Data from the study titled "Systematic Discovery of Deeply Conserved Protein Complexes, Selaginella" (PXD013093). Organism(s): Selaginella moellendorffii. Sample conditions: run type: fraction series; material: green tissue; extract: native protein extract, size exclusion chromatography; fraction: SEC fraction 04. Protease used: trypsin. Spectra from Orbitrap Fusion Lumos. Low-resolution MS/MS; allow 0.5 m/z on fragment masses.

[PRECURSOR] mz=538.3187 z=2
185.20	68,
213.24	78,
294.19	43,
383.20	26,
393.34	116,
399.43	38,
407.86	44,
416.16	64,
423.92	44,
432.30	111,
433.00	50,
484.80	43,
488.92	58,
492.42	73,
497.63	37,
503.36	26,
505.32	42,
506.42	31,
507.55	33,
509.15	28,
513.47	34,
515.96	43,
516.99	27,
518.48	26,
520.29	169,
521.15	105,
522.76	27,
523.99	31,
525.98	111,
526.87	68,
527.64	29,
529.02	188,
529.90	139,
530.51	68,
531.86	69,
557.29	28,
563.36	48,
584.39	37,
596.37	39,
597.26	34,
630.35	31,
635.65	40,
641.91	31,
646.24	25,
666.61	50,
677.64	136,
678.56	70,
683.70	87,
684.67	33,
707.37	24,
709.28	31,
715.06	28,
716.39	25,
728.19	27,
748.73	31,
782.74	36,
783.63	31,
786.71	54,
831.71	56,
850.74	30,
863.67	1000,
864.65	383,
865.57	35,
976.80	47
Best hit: VLWNAVVFK
Posterior probability: 0.99
Modifications: none | Elemental formula: C54H82N12O11 | Precursor error: +0.2 ppm | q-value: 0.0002 | Measured neutral mass: 1074.623 Da | Stretches of unproven order: F8-K9
Fragment assignments:
| m/z | ion |
|---|---|
| 185.20 | a2 |
| 213.24 | b2 |
| 294.19 | y2 |
| 393.34 | y3 |
| 399.43 | b3 |
| 432.30 | y7^2 |
| 492.42 | y4 |
| 513.47 | b4 |
| 563.36 | y5 |
| 584.39 | b5 |
| 677.64 | y6 |
| 678.56 | y6 M+1 |
| 683.70 | b6 |
| 684.67 | b6 M+1 |
| 863.67 | y7 |
| 864.65 | y7 M+1 |
| 976.80 | y8 |